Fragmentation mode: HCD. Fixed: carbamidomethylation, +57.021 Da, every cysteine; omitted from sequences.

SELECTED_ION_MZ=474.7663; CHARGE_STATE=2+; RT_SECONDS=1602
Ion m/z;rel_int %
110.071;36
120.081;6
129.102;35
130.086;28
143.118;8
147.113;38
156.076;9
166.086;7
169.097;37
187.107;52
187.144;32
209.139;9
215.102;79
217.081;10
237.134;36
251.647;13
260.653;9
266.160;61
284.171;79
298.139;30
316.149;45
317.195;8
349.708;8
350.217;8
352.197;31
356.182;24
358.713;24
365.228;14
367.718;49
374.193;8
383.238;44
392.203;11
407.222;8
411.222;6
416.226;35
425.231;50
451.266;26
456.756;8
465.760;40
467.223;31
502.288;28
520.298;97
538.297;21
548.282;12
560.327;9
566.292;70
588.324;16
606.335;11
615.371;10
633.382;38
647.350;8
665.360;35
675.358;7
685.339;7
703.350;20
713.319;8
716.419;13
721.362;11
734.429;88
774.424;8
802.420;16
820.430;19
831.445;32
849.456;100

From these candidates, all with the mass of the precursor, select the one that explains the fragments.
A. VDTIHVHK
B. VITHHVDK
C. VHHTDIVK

A; VDTIHVHK. Matches (b and y ions) = 16 for A, 6 for B and 7 for C.

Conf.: near certain
Annotated peaks: 849.456 y7; 520.298 y4; 734.429 y6; 284.171 y2; 215.102 b2; 566.292 b5; 266.160 y2-H2O; 187.107 a2; 425.231 y7^2; 367.718 y6^2; 316.149 b3; 383.238 y3; 465.760 precursor-H2O^2; 147.113 y1; 633.382 y5; 237.134 internal HV; 110.071 imm H; 665.360 b6; 129.102 y1-H2O; 416.226 y7-H2O^2; 831.445 y7-H2O; 467.223 internal DTIH; 352.197 internal TIH; 298.139 b3-H2O; 130.086 y1-NH3; 502.288 y4-H2O; 451.266 internal TIHV; 358.713 y6-H2O^2; 538.297 a5; 802.420 b7; 365.228 y3-H2O; 716.419 y6-H2O; 548.282 b5-H2O; 217.081 internal DT; 209.139 internal HV-CO; 260.653 y4^2; 374.193 internal HVH; 350.217 internal IHV; 647.350 b6-H2O; 317.195 y5^2; 774.424 a7; 411.222 b4-H2O